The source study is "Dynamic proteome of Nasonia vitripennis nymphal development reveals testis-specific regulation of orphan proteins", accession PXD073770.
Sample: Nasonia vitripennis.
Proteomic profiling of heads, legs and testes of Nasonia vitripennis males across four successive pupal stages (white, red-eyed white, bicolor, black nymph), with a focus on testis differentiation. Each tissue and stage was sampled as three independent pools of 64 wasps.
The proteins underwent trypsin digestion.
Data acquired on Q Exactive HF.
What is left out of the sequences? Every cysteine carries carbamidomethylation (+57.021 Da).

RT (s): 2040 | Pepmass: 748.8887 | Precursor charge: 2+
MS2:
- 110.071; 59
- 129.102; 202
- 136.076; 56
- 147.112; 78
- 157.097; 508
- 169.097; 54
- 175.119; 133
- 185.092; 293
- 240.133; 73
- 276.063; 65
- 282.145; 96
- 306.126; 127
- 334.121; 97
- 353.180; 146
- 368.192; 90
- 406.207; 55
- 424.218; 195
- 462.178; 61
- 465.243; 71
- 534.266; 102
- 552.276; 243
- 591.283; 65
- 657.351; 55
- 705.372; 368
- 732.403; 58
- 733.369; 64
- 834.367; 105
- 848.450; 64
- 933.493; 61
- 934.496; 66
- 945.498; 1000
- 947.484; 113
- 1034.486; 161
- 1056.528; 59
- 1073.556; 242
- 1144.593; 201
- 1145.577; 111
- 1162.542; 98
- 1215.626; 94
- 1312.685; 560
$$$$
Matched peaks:
m/z 945.50: y9
m/z 1312.69: y13
m/z 157.10: a2
m/z 705.37: y14^2+
m/z 185.09: b2
m/z 552.28: b6
m/z 1073.56: y10
m/z 1144.59: y11
m/z 424.22: b5
m/z 353.18: b4
m/z 175.12: y1
m/z 534.27: b6-H2O
m/z 282.15: b3
m/z 1215.63: y12
m/z 368.19: internal PAAQ
m/z 240.13: internal PAA
m/z 465.24: internal PPAAQ
m/z 848.45: y8
m/z 1056.53: y10-NH3
m/z 406.21: b5-H2O
m/z 169.10: internal PA
Proposed peptide: SPPAAQPAAEITTSR 99%
Chemical formula: C63H105N19O23
Calculated monoisotopic mass: 1495.7631 Da
Mass error: -0.1 ppm
Bond coverage: 8 of 14
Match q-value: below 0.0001
Source protein: Protein stoned-B (A0A7M7TDC4)
Precursor neutral mass: 1495.763 Da